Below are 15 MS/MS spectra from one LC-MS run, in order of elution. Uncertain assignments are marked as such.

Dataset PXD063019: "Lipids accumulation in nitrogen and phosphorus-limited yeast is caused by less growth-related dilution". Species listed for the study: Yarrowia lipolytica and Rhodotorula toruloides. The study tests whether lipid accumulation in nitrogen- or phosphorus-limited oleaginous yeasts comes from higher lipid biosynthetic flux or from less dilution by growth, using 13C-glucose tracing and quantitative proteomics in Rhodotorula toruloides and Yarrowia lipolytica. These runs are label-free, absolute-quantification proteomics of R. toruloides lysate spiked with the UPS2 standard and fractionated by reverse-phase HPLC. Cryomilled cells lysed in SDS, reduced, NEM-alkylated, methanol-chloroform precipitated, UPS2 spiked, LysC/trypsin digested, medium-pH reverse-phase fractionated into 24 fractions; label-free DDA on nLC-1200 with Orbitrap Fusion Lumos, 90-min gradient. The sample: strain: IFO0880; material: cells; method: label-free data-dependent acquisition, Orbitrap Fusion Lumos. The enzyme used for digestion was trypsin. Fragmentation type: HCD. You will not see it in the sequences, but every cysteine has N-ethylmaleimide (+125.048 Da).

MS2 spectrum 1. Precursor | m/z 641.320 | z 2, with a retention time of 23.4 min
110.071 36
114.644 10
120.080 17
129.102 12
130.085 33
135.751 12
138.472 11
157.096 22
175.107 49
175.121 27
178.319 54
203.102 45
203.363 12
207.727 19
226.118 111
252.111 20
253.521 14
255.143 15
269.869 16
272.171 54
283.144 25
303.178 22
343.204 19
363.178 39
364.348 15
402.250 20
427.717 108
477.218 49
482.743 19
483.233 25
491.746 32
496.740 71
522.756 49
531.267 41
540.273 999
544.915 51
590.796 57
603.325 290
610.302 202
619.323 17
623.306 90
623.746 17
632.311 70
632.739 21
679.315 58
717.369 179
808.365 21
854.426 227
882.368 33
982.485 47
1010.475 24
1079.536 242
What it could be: not identified

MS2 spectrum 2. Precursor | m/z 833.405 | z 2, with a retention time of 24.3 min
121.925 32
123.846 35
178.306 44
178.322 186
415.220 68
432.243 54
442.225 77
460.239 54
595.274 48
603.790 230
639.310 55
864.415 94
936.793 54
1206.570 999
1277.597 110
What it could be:
  TSSLAPSSAGSSAQGTTR, probability 0.60
Identified fragments: 1206.570 = y13; 603.790 = y13 2+; 1277.597 = y14; 864.415 = y9; 442.225 = b5-H2O; 639.310 = y14 2+; 432.243 = a5; 460.239 = b5; 595.274 = y13-NH3 2+

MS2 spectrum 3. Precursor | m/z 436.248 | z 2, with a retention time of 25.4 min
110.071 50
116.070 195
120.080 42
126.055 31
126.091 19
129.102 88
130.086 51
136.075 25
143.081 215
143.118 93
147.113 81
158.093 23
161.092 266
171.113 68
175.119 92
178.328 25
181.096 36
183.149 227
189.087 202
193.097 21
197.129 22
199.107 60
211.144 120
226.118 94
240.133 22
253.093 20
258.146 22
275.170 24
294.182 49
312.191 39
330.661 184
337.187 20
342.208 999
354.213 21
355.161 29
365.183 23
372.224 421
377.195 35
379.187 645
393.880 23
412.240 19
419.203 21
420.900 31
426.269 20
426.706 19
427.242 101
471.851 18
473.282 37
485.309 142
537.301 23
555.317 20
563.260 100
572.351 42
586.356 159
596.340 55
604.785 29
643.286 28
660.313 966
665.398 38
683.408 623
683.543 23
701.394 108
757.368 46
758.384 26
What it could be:
  STPTLPQK, probability 0.95
Identified fragments: 342.208 = y6 2+; 683.408 = y6; 372.224 = y3; 161.092 = a2; 189.087 = b2; 586.356 = y5; 485.309 = y4; 427.242 = prec-H2O 2+; 226.118 = int(PQ); 129.102 = y1-H2O; 147.113 = y1; 171.113 = int(TP-CO); 199.107 = int(TP); 130.086 = y1-NH3; 294.182 = int(PTL-H2O); 312.191 = int(PTL); 665.398 = y6-H2O; 181.096 = int(TP-H2O); 275.170 = y2; 537.301 = int(PTLPQ); 258.146 = a3; 354.213 = y3-H2O
Looks chimeric with: LPPGEAMR (2+), giving 175.119 = y1; 211.144 = b2; 377.195 = y3; 563.260 = y5; 660.313 = y6; 757.368 = y7

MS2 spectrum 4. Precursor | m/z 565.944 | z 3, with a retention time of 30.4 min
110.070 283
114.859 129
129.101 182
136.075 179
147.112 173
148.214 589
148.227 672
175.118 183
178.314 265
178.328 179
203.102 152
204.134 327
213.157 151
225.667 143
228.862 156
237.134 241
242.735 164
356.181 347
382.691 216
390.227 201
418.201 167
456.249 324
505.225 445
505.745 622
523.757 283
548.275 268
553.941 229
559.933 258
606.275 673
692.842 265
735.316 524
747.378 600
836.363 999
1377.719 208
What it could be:
  VHGPPTTGLTETGEDGK, probability 0.99
Identified fragments: 836.363 = y8; 606.275 = y6; 747.378 = b8; 735.316 = y7; 505.225 = y5; 204.134 = y2; 110.070 = imm H; 692.842 = y14-H2O 2+; 559.933 = prec-H2O 3+; 237.134 = b2; 129.101 = y1-H2O; 147.112 = y1; 203.102 = int(TT)

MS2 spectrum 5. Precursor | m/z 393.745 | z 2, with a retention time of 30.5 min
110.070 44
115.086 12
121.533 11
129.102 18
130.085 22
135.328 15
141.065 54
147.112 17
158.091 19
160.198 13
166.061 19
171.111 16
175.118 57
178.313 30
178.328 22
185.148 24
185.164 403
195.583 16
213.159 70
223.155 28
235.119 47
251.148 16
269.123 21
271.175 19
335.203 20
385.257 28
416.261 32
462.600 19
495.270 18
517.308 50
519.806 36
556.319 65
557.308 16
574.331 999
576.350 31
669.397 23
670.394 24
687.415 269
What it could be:
  VLGTQIR, probability 0.85
Identified fragments: 574.331 = y5; 185.164 = a2; 687.415 = y6; 213.159 = b2; 556.319 = y5-H2O; 175.118 = y1; 517.308 = y4; 416.261 = y3; 670.394 = y6-NH3; 669.397 = y6-H2O; 335.203 = y6-H2O 2+; 158.091 = y1-NH3; 271.175 = y2-NH3; 171.111 = int(LG); 557.308 = y5-NH3

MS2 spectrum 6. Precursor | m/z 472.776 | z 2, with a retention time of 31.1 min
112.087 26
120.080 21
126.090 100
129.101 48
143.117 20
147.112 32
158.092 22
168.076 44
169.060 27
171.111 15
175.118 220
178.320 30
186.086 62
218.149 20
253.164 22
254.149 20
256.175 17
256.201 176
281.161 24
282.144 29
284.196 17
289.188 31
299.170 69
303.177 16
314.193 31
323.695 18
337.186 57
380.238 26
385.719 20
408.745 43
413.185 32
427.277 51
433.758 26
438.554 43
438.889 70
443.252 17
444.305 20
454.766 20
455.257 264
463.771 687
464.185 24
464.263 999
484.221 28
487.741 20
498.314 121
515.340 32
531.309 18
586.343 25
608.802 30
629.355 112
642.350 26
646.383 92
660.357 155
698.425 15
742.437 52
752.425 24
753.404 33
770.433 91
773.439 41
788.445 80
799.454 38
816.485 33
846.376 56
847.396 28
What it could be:
  QGIMALRR, probability 0.90
Identified fragments: 464.263 = prec-NH3 2+; 463.771 = prec-H2O 2+; 175.118 = y1; 498.314 = y4-NH3; 629.355 = y5-NH3; 646.383 = y5; 770.433 = b7; 299.170 = b3; 186.086 = b2; 742.437 = y6-NH3; 427.277 = y3-NH3; 168.076 = b2-H2O; 408.745 = y7 2+; 799.454 = y7-NH3; 753.404 = b7-NH3; 816.485 = y7; 413.185 = b4-NH3; 515.340 = y4; 314.193 = y2-NH3; 282.144 = b3-NH3; 484.221 = b5-NH3; 169.060 = b2-NH3; 380.238 = y6 2+; 112.087 = imm R-NH3; 752.425 = b7-H2O; 281.161 = b3-H2O; 158.092 = a2; 143.117 = int(GI-CO); 385.719 = b7 2+; 444.305 = y3; 323.695 = y5 2+; 171.111 = int(GI)

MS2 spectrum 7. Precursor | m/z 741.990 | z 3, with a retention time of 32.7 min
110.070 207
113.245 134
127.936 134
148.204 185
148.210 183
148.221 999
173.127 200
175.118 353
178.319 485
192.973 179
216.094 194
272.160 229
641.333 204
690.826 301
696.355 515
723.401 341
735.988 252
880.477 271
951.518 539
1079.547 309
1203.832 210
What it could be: unassigned

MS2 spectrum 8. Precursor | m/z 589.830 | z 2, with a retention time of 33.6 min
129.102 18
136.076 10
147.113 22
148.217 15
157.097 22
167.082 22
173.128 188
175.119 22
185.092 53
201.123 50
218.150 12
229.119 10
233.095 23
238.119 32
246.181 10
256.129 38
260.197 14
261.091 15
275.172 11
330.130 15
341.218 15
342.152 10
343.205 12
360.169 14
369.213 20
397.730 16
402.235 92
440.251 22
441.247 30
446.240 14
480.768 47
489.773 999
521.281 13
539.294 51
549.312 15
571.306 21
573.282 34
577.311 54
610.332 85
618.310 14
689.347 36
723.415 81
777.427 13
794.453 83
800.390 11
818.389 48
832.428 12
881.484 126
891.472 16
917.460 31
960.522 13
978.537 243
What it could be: not identified

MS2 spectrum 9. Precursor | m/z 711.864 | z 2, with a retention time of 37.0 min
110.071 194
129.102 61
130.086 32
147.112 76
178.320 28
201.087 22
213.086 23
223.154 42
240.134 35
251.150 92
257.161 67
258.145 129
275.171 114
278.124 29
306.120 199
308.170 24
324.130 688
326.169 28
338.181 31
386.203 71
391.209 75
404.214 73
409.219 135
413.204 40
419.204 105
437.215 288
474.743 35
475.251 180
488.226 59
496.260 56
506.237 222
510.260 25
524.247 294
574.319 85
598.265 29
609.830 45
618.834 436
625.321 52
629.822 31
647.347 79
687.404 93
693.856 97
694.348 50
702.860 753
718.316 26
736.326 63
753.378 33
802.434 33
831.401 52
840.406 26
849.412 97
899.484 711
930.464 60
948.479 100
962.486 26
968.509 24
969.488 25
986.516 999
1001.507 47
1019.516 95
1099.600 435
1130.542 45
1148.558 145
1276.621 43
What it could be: unknown

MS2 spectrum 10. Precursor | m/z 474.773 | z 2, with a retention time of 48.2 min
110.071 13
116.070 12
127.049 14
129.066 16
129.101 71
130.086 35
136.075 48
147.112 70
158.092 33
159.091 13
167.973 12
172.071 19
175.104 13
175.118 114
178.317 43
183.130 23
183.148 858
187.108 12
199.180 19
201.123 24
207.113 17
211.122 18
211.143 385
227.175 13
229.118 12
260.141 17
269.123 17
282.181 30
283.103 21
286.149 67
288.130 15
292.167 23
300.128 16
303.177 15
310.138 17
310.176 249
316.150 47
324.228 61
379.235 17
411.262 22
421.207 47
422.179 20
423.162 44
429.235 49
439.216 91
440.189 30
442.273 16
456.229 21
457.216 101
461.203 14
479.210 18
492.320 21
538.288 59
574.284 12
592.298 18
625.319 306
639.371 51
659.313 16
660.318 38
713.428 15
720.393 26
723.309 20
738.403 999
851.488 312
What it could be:
  PIISVEYK, probability 0.90
Identified fragments: 738.403 = y6; 183.148 = a2; 211.143 = b2; 851.488 = y7; 625.319 = y5; 310.176 = y2; 439.216 = y3; 129.101 = y1-H2O; 147.112 = y1; 324.228 = b3; 538.288 = y4; 639.371 = b6; 429.235 = int(ISVE); 136.075 = imm Y; 316.150 = int(SVE); 421.207 = y3-H2O; 130.086 = y1-NH3; 720.393 = y6-H2O; 201.123 = int(IS); 292.167 = y2-H2O; 411.262 = b4; 492.320 = b5-H2O; 199.180 = int(II-CO); 479.210 = int(SVEY); 227.175 = int(II); 229.118 = int(VE); 187.108 = int(SV)

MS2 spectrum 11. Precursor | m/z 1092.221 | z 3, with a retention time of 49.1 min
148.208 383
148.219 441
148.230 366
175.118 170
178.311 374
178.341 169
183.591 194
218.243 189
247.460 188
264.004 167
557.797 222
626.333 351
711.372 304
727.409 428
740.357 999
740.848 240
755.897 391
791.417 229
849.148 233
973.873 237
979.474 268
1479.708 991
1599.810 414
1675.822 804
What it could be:
  RSSVSPLPATATTSTAAPVPSTSQSSQLSQSSR, probability 0.60
Identified fragments: 740.357 = y14 2+; 1479.708 = y14; 1675.822 = y16; 727.409 = b7; 1599.810 = b17; 755.897 = b16-H2O 2+; 626.333 = b13-H2O 2+; 979.474 = y9; 791.417 = b17-H2O 2+; 175.118 = y1

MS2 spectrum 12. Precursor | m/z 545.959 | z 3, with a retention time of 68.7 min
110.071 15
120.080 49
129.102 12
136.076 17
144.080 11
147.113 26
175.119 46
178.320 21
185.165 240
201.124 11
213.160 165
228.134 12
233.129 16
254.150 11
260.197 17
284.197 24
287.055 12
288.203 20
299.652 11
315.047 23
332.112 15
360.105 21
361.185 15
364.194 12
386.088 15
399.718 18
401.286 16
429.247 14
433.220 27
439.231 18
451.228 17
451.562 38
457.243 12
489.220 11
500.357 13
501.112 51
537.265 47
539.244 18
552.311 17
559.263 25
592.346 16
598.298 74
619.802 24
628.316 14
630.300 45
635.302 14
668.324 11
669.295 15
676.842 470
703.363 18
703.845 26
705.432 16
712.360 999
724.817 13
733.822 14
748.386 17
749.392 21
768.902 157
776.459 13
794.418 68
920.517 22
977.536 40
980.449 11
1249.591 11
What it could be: unknown

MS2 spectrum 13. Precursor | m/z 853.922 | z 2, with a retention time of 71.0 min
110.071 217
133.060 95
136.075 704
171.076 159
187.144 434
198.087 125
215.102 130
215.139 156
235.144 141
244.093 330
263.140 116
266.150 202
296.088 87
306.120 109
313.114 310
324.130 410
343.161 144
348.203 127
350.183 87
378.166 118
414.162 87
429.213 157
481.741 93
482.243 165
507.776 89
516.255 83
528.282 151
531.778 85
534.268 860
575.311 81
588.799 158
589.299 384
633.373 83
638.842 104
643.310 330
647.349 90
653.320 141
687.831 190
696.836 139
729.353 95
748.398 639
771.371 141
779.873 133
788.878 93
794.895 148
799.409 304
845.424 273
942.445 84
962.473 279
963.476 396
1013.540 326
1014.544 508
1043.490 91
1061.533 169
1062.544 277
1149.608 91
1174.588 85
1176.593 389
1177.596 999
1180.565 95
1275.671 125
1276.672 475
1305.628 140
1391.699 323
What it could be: unassigned

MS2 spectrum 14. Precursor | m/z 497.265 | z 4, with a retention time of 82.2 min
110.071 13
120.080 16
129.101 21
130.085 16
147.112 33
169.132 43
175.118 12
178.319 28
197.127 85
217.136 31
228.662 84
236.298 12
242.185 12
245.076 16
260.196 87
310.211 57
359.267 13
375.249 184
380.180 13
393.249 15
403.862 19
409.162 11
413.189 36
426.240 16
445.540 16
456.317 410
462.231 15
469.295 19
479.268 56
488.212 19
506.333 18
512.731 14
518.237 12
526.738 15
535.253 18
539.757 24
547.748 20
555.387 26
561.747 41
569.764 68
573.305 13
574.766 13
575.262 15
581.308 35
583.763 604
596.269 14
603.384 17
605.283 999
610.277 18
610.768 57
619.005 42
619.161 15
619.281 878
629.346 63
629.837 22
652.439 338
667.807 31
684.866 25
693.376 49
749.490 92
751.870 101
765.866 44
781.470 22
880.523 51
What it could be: no confident match

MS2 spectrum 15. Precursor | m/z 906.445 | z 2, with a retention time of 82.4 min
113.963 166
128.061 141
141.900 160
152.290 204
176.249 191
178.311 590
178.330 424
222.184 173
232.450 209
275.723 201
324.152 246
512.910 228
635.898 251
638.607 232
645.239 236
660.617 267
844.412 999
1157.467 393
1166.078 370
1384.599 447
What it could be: unidentified